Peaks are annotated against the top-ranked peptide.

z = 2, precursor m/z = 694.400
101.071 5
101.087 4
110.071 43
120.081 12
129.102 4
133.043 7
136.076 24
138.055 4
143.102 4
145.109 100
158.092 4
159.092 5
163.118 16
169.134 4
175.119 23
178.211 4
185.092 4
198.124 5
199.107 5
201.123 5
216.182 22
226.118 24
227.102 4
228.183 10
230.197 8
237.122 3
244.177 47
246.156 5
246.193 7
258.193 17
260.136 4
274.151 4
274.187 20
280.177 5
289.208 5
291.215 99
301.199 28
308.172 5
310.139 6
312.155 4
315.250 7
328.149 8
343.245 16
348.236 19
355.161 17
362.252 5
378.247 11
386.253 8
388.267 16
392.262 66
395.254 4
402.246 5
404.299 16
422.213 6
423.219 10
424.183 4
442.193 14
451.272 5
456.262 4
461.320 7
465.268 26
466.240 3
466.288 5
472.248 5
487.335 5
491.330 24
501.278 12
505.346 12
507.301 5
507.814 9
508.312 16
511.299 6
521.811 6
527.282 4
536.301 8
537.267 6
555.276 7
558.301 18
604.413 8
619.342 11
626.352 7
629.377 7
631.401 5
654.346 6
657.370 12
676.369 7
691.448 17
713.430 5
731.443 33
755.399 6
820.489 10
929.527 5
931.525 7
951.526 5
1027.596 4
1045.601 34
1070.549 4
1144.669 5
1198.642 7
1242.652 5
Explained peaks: 291.215 [y1], 404.299 [y2], 505.346 [y3], 731.443 [y5], 258.193 [b1], 386.253 [b2], 501.278 [b3], 558.301 [b4], 657.370 [b5], 274.187 [y1-NH3], 487.335 [y3-H2O], 713.430 [y5-H2O], 230.197 [a1], 629.377 [a5], 310.139 [PET-H2O internal], 328.149 [PET internal], 101.071 [immonium Q], 145.109 [whole tag]
Plausible peptides:
1) (itraq4)-LQDGVPETIK(itraq4) | 90%
Modifications: an iTRAQ 4-plex tag on the N-terminus and an iTRAQ 4-plex tag on K10
Theoretical neutral mass: 1386.7962 Da
Matched intensity: 31%
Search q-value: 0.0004
Measured neutral mass: 1386.785 Da

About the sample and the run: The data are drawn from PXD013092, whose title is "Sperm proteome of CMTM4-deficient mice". The sample material stems from Mus musculus. Conditions of this sample: material: sperm; itraq mix: Cmtm4 knockout and wild type. Digestion: trypsin. Mass spectrometer: Q Exactive.